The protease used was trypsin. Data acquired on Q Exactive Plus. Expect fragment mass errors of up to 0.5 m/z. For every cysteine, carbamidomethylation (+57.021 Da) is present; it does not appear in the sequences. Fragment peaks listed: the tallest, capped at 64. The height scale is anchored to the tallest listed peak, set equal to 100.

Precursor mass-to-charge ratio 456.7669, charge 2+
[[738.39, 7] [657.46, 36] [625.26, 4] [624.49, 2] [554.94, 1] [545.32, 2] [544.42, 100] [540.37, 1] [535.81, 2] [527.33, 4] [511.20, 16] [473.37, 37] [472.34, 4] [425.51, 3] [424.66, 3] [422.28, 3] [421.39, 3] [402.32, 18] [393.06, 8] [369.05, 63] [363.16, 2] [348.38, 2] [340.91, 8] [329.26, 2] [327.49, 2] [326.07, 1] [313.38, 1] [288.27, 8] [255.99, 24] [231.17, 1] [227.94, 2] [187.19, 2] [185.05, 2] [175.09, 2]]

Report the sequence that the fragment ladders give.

The precursor ion (m/z 456.7669, charge 2+) has a neutral mass of 911.519 Da.

Here is the y series, read from the C-terminus and starting from water plus a proton (19.018):
y2 288.27: +269.25 = maybe L/I + R; order not shown
y3 402.32: +114.05 = N
y4 473.37: +71.05 = A
y5 544.42: +71.05 = A
y6 657.46: +113.04 = L/I
Subtract the last y ion from the whole peptide (MH+): 255.07 = maybe R + V; order not shown

b ions, from the N-terminus, starting at a proton (1.007):
b? 255.99: +254.98 = maybe R + V; order not shown
b? 369.05: +113.06 = L/I
b? 511.20: +142.15 = tentatively A + A
b? 625.26: +114.06 = N
b? 738.39: +113.13 = L/I
Mass difference, last b ion to MH+ minus H2O: 156.13 = R

Result: [254.98 Da]LAANLR, incomplete where a mass is shown. Leu and Ile weigh the same, so both are written L.

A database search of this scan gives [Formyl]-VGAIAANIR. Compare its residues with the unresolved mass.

[Formyl]-VGA accounts for the 254.98 gap (calc. 255.122).
Calculated mass 911.519 Da; observed 911.519 Da.

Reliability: very likely
Ion assignments: 288.27: y2; 402.32: y3; 473.37: y4; 544.42: y5; 657.46: y6; 329.26: y6^2+; 255.99: b3; 369.05: b4; 511.20: b6; 625.26: b7; 738.39: b8; 527.33: y5-17; 545.32: y5 isotope